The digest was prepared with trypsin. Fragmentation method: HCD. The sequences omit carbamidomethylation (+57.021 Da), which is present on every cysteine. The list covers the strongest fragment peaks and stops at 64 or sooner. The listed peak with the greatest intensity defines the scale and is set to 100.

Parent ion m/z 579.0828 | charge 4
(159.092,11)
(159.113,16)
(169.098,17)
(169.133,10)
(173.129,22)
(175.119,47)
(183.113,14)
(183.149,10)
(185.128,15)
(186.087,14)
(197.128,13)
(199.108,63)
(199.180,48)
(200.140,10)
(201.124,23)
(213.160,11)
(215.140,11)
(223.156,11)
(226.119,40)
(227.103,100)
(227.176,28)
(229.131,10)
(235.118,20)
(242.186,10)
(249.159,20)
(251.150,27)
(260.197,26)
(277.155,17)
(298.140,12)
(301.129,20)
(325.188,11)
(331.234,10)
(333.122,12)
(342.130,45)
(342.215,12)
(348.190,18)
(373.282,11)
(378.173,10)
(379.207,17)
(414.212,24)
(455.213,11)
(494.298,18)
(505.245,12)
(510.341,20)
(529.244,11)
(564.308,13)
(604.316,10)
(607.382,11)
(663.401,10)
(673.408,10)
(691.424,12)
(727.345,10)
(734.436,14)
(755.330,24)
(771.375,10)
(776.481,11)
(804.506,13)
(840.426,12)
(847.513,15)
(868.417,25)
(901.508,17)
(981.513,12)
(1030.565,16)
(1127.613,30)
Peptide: ILK(+43.01)AHGLAPEIPEDLYHLIK (confidence 85%)
Molecular formula: C108H173N27O29
Monoisotopic mass: 2312.2893 Da
Precursor mass error: +5.5 ppm
Intensity explained: 32%
Backbone bonds with an ion: 11 of 19
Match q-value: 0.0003
Observed mass: 2312.302 Da
Explained peaks:
(159.092,11) unknown
(159.113,16) unknown
(169.098,17) unknown
(169.133,10) unknown
(173.129,22) unknown
(175.119,47) unknown
(183.113,14) unknown
(183.149,10) unknown
(185.128,15) unknown
(186.087,14) unknown
(197.128,13) unknown
(199.108,63) unknown
(199.180,48) a_2
(200.140,10) unknown
(201.124,23) unknown
(213.160,11) unknown
(215.140,11) unknown
(223.156,11) unknown
(226.119,40) unknown
(227.103,100) unknown
(227.176,28) b_2
(229.131,10) unknown
(235.118,20) unknown
(242.186,10) y_2-H2O
(249.159,20) unknown
(251.150,27) unknown
(260.197,26) y_2
(277.155,17) unknown
(298.140,12) APE internal
(301.129,20) unknown
(325.188,11) unknown
(331.234,10) unknown
(333.122,12) unknown
(342.130,45) PED internal
(342.215,12) unknown
(348.190,18) unknown
(373.282,11) y_3
(378.173,10) unknown
(379.207,17) AHGL internal
(414.212,24) LYH internal
(455.213,11) IPED internal
(494.298,18) unknown
(505.245,12) unknown
(510.341,20) y_4
(529.244,11) DLYH internal
(564.308,13) y_9 2+
(604.316,10) unknown
(607.382,11) unknown
(663.401,10) b_6
(673.408,10) y_5
(691.424,12) unknown
(727.345,10) unknown
(734.436,14) unknown
(755.330,24) unknown
(771.375,10) unknown
(776.481,11) b_7
(804.506,13) unknown
(840.426,12) unknown
(847.513,15) b_8
(868.417,25) unknown
(901.508,17) y_7
(981.513,12) unknown
(1030.565,16) y_8
(1127.613,30) y_9